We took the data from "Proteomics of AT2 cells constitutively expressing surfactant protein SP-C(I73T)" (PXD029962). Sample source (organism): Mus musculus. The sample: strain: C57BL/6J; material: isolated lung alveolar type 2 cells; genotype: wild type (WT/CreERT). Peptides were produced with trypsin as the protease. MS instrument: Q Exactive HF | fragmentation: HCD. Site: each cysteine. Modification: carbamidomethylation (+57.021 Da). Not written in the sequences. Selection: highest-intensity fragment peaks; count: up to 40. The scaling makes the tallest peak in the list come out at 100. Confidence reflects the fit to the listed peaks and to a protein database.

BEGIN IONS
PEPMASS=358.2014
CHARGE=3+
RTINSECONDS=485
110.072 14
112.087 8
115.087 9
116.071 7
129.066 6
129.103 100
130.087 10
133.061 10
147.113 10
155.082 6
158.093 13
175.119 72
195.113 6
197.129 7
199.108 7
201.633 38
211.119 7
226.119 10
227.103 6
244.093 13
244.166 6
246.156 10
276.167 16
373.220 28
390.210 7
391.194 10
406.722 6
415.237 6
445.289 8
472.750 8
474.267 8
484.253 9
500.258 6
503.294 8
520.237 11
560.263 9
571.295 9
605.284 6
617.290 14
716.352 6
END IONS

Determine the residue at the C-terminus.
The residue is arginine (R).

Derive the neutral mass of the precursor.
1071.582 Da, calculated as (m/z − 1.00728) × 3.

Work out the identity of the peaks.
175.119 is y(1), 201.633 is y(3)²⁺, 415.237 is y(7)²⁺, 472.750 is y(8)²⁺, 158.093 is y(1)-NH3, 500.258 is y(4)-NH3, 571.295 is y(5)-NH3, 406.722 is y(7)-NH3²⁺, 226.119 is b(2)-H2O, 227.103 is b(2)-NH3, 112.087 is imm R-NH3

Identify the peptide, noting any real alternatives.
{"KDQLADARR": "99%"}

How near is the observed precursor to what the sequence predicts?
The expected m/z is 358.2001, making the error +3.6 ppm.

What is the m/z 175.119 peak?
Peak m/z 175.119 -> y(1): the last residue (R), charge 1+.